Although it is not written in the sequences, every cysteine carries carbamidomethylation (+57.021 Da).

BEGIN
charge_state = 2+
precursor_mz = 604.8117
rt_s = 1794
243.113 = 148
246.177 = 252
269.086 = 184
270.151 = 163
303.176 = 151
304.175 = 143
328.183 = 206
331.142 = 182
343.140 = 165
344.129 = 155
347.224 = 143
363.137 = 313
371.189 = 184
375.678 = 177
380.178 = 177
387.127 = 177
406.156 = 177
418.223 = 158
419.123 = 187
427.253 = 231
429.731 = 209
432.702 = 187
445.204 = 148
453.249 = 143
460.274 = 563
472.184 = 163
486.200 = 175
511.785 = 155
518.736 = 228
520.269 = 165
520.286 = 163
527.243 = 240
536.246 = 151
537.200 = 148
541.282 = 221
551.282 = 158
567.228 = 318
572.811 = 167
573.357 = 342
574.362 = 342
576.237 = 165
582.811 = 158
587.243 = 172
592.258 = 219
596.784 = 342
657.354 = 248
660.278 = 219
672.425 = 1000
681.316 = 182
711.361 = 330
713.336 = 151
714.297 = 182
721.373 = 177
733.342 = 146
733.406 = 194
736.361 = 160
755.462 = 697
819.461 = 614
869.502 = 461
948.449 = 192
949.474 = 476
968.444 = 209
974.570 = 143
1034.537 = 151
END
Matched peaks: 246.18 y2, 460.27 y4, 573.36 y5, 672.43 y6, 819.46 y7, 1034.54 y9, 537.20 b5, 755.46 y7-CH4SO, 869.50 y8-CH4SO, 572.81 parent-CH4SO^2+, 328.18 int(IVD), 427.25 int(VIVD)
Matches:
1) SSTNM[Oxidation]VIVDVK (confidence 99%)
Modified residues: oxidation on M5; Theoretical neutral mass: 1207.6118 Da; Precursor mass error: -2.5 ppm; Share of listed intensity explained: 32%; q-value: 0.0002; Order taken from the database: T3-N4, V8-D9, V10-K11

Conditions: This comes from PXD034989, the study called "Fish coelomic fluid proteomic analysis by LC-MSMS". Protease: trypsin. Analysis was carried out on timsTOF Pro.